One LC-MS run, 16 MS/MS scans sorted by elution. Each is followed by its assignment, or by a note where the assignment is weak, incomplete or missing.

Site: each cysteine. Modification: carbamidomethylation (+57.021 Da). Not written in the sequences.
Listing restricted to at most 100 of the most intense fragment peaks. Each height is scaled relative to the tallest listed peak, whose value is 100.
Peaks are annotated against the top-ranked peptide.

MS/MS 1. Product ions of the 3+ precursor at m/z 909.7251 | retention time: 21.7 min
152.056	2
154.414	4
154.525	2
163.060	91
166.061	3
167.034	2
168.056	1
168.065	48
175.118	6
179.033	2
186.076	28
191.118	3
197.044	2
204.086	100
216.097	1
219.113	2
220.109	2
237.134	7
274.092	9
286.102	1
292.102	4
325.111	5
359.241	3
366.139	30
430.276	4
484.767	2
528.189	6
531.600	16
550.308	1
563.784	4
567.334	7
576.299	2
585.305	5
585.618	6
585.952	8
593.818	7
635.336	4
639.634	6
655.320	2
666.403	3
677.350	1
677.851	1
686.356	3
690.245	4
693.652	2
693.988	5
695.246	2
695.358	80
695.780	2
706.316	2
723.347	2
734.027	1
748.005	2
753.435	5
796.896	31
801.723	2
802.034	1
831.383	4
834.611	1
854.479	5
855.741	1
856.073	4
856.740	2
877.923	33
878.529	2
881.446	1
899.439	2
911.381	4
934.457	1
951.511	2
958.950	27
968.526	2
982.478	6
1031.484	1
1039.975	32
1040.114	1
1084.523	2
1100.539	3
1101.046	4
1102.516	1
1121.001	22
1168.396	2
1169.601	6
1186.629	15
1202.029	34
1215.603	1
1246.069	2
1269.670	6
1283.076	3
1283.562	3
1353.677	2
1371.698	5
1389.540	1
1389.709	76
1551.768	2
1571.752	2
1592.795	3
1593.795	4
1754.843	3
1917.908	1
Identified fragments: 175.118 = y1, 854.479 = y7, 968.526 = y8, 484.767 = y8^2, 219.113 = b2, 899.439 = b8, 191.118 = a2, 168.065 = oxonium HexNAc-2H2O, 186.076 = oxonium HexNAc-H2O, 204.086 = oxonium HexNAc, 366.139 = oxonium HexHexNAc, 528.189 = oxonium Hex2HexNAc, 531.600 = Y2^3, 585.618 = Y3^3, 593.818 = Y0^2, 639.634 = Y4^3, 693.652 = Y5^3, 695.358 = Y1^2, 796.896 = Y2^2, 877.923 = Y3^2, 958.950 = Y4^2, 1039.975 = Y5^2, 1186.629 = Y0, 1389.709 = Y1, 1592.795 = Y2, 1754.843 = Y3, 585.952 = Y3^3 M+1, 1593.795 = Y2 M+1
Putative peptide: AFNQTSHLIR, glycosylated (about 1541 Da of glycan, composition uncertain)
Assignment confidence: strong, 90%

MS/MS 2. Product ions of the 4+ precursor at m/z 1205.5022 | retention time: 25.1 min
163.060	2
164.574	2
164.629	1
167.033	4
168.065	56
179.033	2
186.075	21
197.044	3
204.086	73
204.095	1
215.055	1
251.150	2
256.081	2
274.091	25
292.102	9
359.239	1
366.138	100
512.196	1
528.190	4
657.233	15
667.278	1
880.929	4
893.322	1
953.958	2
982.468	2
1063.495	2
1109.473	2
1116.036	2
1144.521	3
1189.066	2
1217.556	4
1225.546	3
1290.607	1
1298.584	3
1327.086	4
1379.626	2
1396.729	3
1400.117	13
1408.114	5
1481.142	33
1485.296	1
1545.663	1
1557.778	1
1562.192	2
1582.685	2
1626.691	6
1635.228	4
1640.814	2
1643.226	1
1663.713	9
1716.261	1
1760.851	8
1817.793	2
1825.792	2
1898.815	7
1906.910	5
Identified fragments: no ion series assigned
Putative peptide: unknown

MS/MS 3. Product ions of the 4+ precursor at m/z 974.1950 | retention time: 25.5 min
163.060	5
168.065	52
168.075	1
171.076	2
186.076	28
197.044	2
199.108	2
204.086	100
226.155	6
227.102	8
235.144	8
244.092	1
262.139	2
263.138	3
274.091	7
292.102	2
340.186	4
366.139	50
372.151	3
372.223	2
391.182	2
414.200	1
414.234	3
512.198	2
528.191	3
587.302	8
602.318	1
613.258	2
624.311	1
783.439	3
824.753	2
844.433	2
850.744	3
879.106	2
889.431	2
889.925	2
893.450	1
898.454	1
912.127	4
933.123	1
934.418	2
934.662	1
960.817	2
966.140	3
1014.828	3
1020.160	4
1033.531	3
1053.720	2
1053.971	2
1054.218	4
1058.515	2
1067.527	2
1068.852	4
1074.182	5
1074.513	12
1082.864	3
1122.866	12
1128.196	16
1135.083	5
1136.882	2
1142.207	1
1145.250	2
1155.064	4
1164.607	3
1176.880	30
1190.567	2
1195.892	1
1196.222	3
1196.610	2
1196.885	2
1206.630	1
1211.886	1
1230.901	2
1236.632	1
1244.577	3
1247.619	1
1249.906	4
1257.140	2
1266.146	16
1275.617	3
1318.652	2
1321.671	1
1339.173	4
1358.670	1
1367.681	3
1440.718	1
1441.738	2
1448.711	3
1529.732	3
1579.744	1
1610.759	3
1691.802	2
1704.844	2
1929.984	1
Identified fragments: 262.139 = y2, 391.182 = y3, 587.302 = y5, 1033.531 = y19^2, 263.138 = b2, 602.318 = b5, 414.234 = b7^2, 898.454 = y8-H2O, 235.144 = a2, 168.065 = oxonium HexNAc-2H2O, 186.076 = oxonium HexNAc-H2O, 204.086 = oxonium HexNAc, 366.139 = oxonium HexHexNAc, 512.198 = oxonium HexHexNAcFuc, 528.191 = oxonium Hex2HexNAc, 844.433 = Y1^3, 912.127 = Y2^3, 960.817 = Y2+Fuc^3, 966.140 = Y3^3, 1020.160 = Y4^3, 1074.182 = Y5^3, 1164.607 = Y0^2, 1266.146 = Y1^2, 1339.173 = Y1+Fuc^2, 1367.681 = Y2^2, 1440.718 = Y2+Fuc^2, 1448.711 = Y3^2, 1529.732 = Y4^2, 1610.759 = Y5^2, 199.108 = internal PE-CO, 226.155 = internal PK, 227.102 = internal PE, 340.186 = internal PEL, 1074.513 = Y5^3 M+1
Putative peptide: VYPELPKPSISSNNSKPVEDK plus an N-glycan near 1566 Da; its composition is open
Assignment confidence: strong, 90%

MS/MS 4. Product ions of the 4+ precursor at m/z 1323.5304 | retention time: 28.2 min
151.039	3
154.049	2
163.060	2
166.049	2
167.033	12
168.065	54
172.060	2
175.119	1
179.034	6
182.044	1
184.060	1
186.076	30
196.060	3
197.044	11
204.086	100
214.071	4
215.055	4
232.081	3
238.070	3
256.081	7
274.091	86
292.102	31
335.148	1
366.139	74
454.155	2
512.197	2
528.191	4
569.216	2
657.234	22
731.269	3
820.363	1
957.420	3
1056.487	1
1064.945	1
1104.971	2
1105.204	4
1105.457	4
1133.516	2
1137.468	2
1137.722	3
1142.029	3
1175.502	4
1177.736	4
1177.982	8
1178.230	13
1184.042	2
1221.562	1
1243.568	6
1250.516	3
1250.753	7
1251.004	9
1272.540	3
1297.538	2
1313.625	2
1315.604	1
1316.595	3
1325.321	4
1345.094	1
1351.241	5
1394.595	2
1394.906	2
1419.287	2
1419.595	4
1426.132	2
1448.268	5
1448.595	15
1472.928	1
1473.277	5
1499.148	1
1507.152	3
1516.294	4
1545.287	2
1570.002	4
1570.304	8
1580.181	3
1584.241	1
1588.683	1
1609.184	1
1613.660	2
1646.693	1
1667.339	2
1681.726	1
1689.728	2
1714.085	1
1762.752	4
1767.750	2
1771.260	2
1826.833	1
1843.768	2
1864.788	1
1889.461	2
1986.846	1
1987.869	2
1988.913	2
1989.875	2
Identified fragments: 175.119 = y1, 335.148 = y2, 820.363 = y6, 957.420 = y7, 1056.487 = y8, 1313.625 = y11, 168.065 = oxonium HexNAc-2H2O, 186.076 = oxonium HexNAc-H2O, 204.086 = oxonium HexNAc, 274.091 = oxonium NeuAc-H2O, 292.102 = oxonium NeuAc, 366.139 = oxonium HexHexNAc, 512.197 = oxonium HexHexNAcFuc, 528.191 = oxonium Hex2HexNAc, 657.234 = oxonium HexHexNAcNeuAc, 1142.029 = Y0^2, 1243.568 = Y1^2, 1316.595 = Y1+Fuc^2, 1345.094 = Y2^2, 1426.132 = Y3^2, 1507.152 = Y4^2
Putative peptide: WPAEKEN(HexNAc5Hex6Fuc1NeuAc3)DTGVVHQVEECR picked at isotope +1
Assignment confidence: strong, 90%
Backbone bonds with an ion: 6 of 18
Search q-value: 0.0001
Order not fixed by the main ion series: W1-D8, T9-V11, Q14-E17

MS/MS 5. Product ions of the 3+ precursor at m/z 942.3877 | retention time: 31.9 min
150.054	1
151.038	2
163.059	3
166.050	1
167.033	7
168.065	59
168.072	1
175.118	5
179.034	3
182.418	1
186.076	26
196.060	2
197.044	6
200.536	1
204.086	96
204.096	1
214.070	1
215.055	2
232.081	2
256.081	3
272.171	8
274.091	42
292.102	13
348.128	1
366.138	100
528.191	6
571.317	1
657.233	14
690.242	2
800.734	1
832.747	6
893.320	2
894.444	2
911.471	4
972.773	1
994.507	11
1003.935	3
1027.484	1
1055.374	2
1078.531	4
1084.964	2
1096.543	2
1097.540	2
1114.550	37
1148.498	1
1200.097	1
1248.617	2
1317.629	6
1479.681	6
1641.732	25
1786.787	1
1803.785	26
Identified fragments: no ion series assigned
Putative peptide: no peptide assigned

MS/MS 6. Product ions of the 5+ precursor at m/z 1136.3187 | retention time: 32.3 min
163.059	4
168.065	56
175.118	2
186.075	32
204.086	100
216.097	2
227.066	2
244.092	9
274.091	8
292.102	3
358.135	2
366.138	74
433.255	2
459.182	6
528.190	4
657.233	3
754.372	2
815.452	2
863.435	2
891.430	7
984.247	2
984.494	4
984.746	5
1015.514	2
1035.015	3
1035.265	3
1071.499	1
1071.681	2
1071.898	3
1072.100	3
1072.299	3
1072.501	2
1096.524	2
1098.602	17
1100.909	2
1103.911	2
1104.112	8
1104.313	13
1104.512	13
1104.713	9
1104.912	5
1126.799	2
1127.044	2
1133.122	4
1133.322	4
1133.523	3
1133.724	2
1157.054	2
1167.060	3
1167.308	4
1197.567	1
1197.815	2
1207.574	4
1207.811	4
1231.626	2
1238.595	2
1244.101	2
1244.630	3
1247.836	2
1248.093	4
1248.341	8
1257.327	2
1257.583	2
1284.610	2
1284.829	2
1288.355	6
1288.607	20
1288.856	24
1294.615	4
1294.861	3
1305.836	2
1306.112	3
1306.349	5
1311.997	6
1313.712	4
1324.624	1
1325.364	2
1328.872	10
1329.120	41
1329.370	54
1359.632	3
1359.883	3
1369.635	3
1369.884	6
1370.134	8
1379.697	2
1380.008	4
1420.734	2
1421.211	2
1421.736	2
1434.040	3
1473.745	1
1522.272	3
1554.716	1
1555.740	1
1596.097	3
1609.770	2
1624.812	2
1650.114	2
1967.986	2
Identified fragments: 175.118 = y1, 815.452 = y6, 1098.602 = y9, 1420.734 = y27^2, 244.092 = b2, 358.135 = b3, 459.182 = b4, 754.372 = b7, 891.430 = b8, 227.066 = b2-NH3, 1244.101 = b25-H2O^2, 216.097 = a2, 863.435 = a8, 168.065 = oxonium HexNAc-2H2O, 186.075 = oxonium HexNAc-H2O, 204.086 = oxonium HexNAc, 366.138 = oxonium HexHexNAc, 528.190 = oxonium Hex2HexNAc, 984.247 = Y1^4, 1035.015 = Y2^4, 1311.997 = Y1^3, 433.255 = internal PVVH, 984.494 = Y1^4 M+1, 984.746 = Y1^4 M+2, 1035.265 = Y2^4 M+1
Putative peptide: DQNTPVVHPPPTPGSCGHGGVVNISKPSVVQLNWR with an N-glycan of about 1947 Da, composition not settled
Assignment confidence: strong, 90%

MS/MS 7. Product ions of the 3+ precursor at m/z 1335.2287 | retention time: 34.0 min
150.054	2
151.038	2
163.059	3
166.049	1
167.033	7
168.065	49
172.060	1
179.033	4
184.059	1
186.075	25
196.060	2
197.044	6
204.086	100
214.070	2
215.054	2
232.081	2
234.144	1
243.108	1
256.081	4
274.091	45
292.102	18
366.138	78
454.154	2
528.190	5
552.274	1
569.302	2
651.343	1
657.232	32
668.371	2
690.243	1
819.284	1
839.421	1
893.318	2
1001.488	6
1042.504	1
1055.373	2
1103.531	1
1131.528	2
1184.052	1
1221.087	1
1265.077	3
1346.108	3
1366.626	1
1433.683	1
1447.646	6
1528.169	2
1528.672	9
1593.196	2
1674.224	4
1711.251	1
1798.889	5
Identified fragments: 234.144 = y2, 839.421 = y8, 1131.528 = y10, 569.302 = b5, 668.371 = b6, 552.274 = b5-NH3, 651.343 = b6-NH3, 168.065 = oxonium HexNAc-2H2O, 186.075 = oxonium HexNAc-H2O, 204.086 = oxonium HexNAc, 274.091 = oxonium NeuAc-H2O, 292.102 = oxonium NeuAc, 366.138 = oxonium HexHexNAc, 528.190 = oxonium Hex2HexNAc, 657.232 = oxonium HexHexNAcNeuAc, 1001.488 = Y1^2, 1184.052 = Y3^2, 1265.077 = Y4^2, 1346.108 = Y5^2, 1798.889 = Y0, 243.108 = internal NQ
Putative peptide: VNQNLVYESGSLN(HexNAc4Hex5NeuAc2)FSK
Assignment confidence: strong, 90%
Precursor error: +0.5 ppm
Backbone bonds with an ion: 4 of 15
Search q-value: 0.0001
Order not fixed by the main ion series: V1-L5, Y7-E8, S9-F14, S15-K16

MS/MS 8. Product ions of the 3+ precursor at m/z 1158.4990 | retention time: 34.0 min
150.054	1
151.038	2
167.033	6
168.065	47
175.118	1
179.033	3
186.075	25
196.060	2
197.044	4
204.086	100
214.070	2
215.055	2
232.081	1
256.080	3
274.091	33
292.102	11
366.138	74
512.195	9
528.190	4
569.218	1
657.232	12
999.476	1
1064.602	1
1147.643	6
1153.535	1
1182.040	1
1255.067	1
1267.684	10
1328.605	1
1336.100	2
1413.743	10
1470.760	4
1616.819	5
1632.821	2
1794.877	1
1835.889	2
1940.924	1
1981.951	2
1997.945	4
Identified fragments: no ion series assigned
Putative peptide: no peptide assigned

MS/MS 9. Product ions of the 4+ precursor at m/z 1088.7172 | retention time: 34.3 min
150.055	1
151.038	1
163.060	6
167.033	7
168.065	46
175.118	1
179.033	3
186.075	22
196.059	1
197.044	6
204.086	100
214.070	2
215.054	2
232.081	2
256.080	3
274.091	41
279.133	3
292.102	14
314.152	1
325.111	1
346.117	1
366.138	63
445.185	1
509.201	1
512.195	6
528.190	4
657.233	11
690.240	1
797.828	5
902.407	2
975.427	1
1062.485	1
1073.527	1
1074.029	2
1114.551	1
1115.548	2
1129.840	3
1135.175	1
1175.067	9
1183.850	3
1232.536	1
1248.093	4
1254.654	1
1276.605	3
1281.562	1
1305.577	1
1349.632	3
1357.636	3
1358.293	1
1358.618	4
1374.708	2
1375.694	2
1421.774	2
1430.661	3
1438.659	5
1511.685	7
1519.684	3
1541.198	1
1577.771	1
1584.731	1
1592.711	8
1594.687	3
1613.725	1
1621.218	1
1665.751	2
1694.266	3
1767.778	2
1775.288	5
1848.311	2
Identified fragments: no ion series assigned
Putative peptide: not identified

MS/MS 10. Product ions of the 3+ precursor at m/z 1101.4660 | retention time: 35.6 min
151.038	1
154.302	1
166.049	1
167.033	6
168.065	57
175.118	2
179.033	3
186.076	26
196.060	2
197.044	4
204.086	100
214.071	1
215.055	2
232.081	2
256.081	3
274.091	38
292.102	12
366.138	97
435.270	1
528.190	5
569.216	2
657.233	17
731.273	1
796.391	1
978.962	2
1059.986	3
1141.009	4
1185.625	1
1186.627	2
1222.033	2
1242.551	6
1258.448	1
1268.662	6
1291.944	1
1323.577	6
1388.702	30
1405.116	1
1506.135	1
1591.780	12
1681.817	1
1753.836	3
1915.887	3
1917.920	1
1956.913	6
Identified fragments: 175.118 = y1, 435.270 = y3, 168.065 = oxonium HexNAc-2H2O, 186.076 = oxonium HexNAc-H2O, 204.086 = oxonium HexNAc, 274.091 = oxonium NeuAc-H2O, 292.102 = oxonium NeuAc, 366.138 = oxonium HexHexNAc, 528.190 = oxonium Hex2HexNAc, 657.233 = oxonium HexHexNAcNeuAc, 796.391 = Y2^2, 1185.625 = Y0, 1388.702 = Y1, 1591.780 = Y2, 1753.836 = Y3, 1915.887 = Y4, 1186.627 = Y0 M+1
Putative peptide: SYN(HexNAc5Hex5NeuAc1)VTSVLFR
Assignment confidence: strong, 90%
Precursor error: +0.2 ppm
Backbone bonds with an ion: 2 of 9
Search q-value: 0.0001
Order not fixed by the main ion series: S1-V7, L8-F9

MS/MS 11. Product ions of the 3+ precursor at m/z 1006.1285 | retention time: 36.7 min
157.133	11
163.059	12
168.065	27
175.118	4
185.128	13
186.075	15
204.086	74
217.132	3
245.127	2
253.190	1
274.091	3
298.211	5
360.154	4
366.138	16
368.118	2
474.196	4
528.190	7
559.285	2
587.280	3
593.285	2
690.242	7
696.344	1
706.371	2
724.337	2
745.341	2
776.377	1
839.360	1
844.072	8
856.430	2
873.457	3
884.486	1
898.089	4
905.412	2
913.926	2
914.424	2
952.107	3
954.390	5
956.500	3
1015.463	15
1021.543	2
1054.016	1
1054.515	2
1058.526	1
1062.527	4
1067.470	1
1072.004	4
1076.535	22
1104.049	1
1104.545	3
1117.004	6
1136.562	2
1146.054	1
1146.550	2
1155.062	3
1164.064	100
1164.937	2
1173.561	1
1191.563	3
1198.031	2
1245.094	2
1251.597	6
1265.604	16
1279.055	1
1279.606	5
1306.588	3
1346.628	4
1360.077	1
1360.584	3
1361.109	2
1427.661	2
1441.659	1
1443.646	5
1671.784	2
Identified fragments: 175.118 = y1, 873.457 = y7, 913.926 = y15^2, 185.128 = b2, 298.211 = b3, 884.486 = b8, 1021.543 = b9, 1136.562 = b10, 1251.597 = b11, 856.430 = y7-NH3, 905.412 = y15-NH3^2, 157.133 = a2, 168.065 = oxonium HexNAc-2H2O, 186.075 = oxonium HexNAc-H2O, 204.086 = oxonium HexNAc, 366.138 = oxonium HexHexNAc, 528.190 = oxonium Hex2HexNAc, 776.377 = Y1^3, 844.072 = Y2^3, 898.089 = Y3^3, 952.107 = Y4^3, 1062.527 = Y0^2, 1164.064 = Y1^2, 1265.604 = Y2^2, 1346.628 = Y3^2, 1427.661 = Y4^2, 217.132 = internal PF-CO, 245.127 = internal PF, 360.154 = internal PFD, 368.118 = internal HDD, 474.196 = internal PFDN, 587.280 = internal PFDNL, 724.337 = internal PFDNLH, 914.424 = y15^2 M+1
Putative peptide: ALLPFDNLHDDPCLLTN(HexNAc2Hex3)R
Assignment confidence: strong, 90%
Precursor error: -0.2 ppm
Backbone bonds with an ion: 7 of 17
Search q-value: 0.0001
Order not fixed by the main ion series: A1-L2, P4-L8, P12-N17

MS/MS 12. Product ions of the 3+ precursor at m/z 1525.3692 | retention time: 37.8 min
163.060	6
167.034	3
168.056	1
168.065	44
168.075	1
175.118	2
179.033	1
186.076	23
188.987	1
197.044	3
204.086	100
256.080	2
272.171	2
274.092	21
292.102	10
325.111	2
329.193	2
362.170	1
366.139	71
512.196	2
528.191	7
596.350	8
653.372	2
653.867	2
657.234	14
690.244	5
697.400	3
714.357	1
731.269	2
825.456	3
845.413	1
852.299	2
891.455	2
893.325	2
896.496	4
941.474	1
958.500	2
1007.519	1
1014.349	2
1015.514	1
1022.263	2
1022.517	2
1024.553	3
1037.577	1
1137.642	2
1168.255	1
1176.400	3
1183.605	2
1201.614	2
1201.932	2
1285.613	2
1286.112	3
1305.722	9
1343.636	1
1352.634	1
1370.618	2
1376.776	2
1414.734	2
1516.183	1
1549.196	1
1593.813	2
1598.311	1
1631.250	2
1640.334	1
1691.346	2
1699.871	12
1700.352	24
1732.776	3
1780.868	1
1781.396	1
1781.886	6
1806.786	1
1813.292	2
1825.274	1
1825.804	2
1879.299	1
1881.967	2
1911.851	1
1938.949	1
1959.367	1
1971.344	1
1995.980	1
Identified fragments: 175.118 = y1, 272.171 = y2, 329.193 = y3, 596.350 = y6, 697.400 = y7, 825.456 = y8, 896.496 = y9, 1024.553 = y10, 1137.642 = y11, 1305.722 = y13, 653.372 = y13^2, 1376.776 = y14, 1593.813 = y16, 1781.886 = y18, 891.455 = y18^2, 362.170 = b3, 845.413 = b7, 958.500 = b8, 1015.514 = b9, 1201.614 = b11, 1414.734 = b13, 1007.519 = y10-NH3, 714.357 = b6-NH3, 941.474 = b8-NH3, 1183.605 = b11-H2O, 168.065 = oxonium HexNAc-2H2O, 186.076 = oxonium HexNAc-H2O, 204.086 = oxonium HexNAc, 366.139 = oxonium HexHexNAc, 528.191 = oxonium Hex2HexNAc, 1598.311 = Y0^2, 1699.871 = Y1^2
Putative peptide: VFDLQQNLGSVNVSTGCAPALQAQTPGLGPR plus an N-glycan near 1378 Da; its composition is open
Assignment confidence: strong, 90%

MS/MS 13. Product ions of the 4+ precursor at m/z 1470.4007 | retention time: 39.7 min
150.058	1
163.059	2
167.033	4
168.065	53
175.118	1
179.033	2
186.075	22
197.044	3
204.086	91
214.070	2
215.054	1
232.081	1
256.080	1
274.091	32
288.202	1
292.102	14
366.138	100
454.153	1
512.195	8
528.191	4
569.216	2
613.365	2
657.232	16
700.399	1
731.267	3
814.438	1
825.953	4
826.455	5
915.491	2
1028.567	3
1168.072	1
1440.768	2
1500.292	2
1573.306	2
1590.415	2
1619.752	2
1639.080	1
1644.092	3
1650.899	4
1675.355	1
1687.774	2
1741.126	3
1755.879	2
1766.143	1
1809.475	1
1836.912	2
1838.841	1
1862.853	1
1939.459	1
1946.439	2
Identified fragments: 175.118 = y1, 288.202 = y2, 613.365 = y5, 700.399 = y6, 814.438 = y7, 915.491 = y8, 1028.567 = y9, 1650.899 = y15, 825.953 = y15^2, 168.065 = oxonium HexNAc-2H2O, 186.075 = oxonium HexNAc-H2O, 204.086 = oxonium HexNAc, 274.091 = oxonium NeuAc-H2O, 292.102 = oxonium NeuAc, 366.138 = oxonium HexHexNAc, 512.195 = oxonium HexHexNAcFuc, 528.191 = oxonium Hex2HexNAc, 657.232 = oxonium HexHexNAcNeuAc, 1500.292 = Y1^2, 1573.306 = Y1+Fuc^2, 826.455 = y15^2 M+1
Putative peptide: RSN(HexNAc6Hex7Fuc1NeuAc2)YTPITNVPPEVTVLTNSPVELR picked at isotope +1
Assignment confidence: strong, 90%
Backbone bonds with an ion: 8 of 24
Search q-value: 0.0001
Order not fixed by the main ion series: R1-V10, P11-V16, P21-E23

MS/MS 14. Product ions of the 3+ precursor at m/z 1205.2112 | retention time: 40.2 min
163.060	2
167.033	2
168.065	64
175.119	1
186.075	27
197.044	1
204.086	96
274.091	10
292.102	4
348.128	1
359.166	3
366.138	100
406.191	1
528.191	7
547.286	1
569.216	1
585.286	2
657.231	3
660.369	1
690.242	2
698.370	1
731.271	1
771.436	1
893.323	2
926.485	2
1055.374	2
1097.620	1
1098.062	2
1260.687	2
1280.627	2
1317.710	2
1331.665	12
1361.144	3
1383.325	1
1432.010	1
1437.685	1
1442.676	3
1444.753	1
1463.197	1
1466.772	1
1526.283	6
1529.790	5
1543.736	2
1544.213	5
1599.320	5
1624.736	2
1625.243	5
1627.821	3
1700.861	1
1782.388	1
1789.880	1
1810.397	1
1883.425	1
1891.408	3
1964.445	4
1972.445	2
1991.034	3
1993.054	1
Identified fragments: no ion series assigned
Putative peptide: not identified

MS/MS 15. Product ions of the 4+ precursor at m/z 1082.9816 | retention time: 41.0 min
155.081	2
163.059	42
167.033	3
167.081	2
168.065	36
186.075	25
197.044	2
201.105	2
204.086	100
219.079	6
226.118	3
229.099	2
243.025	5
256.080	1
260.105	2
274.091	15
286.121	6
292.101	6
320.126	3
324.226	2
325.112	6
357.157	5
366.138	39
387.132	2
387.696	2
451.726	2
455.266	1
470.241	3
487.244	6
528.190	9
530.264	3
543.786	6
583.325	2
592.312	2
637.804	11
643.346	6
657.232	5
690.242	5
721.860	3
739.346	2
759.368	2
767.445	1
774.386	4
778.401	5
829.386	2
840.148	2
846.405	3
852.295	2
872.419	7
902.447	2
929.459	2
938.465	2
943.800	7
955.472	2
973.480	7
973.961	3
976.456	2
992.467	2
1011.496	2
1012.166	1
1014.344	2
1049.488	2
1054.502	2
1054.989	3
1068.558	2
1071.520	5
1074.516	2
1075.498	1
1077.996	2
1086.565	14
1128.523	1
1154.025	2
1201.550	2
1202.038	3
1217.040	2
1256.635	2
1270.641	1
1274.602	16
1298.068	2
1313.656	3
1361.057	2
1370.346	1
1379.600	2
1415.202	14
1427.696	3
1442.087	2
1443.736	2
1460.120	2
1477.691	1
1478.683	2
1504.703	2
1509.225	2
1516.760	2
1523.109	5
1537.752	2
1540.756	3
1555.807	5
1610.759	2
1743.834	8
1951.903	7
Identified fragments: 846.405 = y8, 1071.520 = y10, 1540.756 = y15, 219.079 = b2, 320.126 = b3, 530.264 = b5, 643.346 = b6, 774.386 = b7, 902.447 = b8, 973.480 = b9, 1086.565 = b10, 1555.807 = b15, 829.386 = y8-NH3, 1054.502 = y10-NH3, 155.081 = b2-CH4SO, 955.472 = b9-H2O, 1068.558 = b10-H2O, 168.065 = oxonium HexNAc-2H2O, 186.075 = oxonium HexNAc-H2O, 204.086 = oxonium HexNAc, 366.138 = oxonium HexHexNAc, 528.190 = oxonium Hex2HexNAc, 943.800 = Y1^3, 1011.496 = Y2^3, 1313.656 = Y0^2, 1415.202 = Y1^2, 201.105 = internal PM-CO, 226.118 = internal PQ, 229.099 = internal PM, 260.105 = internal MQ, 286.121 = internal PMG, 324.226 = internal PLL, 357.157 = internal PMQ, 455.266 = internal PLLM, 470.241 = internal PMGAL, 583.325 = internal PLLMQ
Putative peptide: M(ox)ATPLLMQALPMGALPQGPMQNATK carrying about 1703 Da of N-glycan of unsettled composition
Assignment confidence: strong, 90%

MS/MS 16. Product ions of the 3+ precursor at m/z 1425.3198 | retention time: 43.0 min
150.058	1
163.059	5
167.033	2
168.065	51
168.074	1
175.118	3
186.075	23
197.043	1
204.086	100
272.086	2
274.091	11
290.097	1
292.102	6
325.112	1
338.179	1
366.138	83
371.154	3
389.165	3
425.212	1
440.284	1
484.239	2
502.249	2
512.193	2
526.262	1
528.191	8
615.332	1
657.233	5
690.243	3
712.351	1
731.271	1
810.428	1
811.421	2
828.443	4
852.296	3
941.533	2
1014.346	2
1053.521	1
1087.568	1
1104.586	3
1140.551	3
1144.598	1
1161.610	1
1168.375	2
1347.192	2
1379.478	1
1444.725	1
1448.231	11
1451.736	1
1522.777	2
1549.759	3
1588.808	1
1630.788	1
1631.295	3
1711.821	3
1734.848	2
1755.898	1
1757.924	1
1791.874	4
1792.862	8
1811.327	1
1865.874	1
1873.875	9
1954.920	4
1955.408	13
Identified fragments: 175.118 = y1, 338.179 = y2, 425.212 = y3, 526.262 = y4, 290.097 = b3, 389.165 = b4, 502.249 = b5, 615.332 = b6, 828.443 = b8, 941.533 = b9, 1104.586 = b10, 1161.610 = b11, 1444.725 = b14, 1755.898 = b17, 272.086 = b3-H2O, 371.154 = b4-H2O, 484.239 = b5-H2O, 712.351 = b7-NH3, 810.428 = b8-H2O, 811.421 = b8-NH3, 1087.568 = b10-NH3, 168.065 = oxonium HexNAc-2H2O, 186.075 = oxonium HexNAc-H2O, 204.086 = oxonium HexNAc, 366.138 = oxonium HexHexNAc, 528.191 = oxonium Hex2HexNAc, 1448.231 = Y1^2, 1549.759 = Y2^2, 1630.788 = Y3^2, 1711.821 = Y4^2, 440.284 = internal VILN, 1631.295 = Y3^2 M+1
Putative peptide: SDSVILNVLYGPDAPTISPLNTSYR plus an N-glycan near 1582 Da; its composition is open
Assignment confidence: strong, 90%

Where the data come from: enzyme=trypsin. Peptide fragmentation: HCD.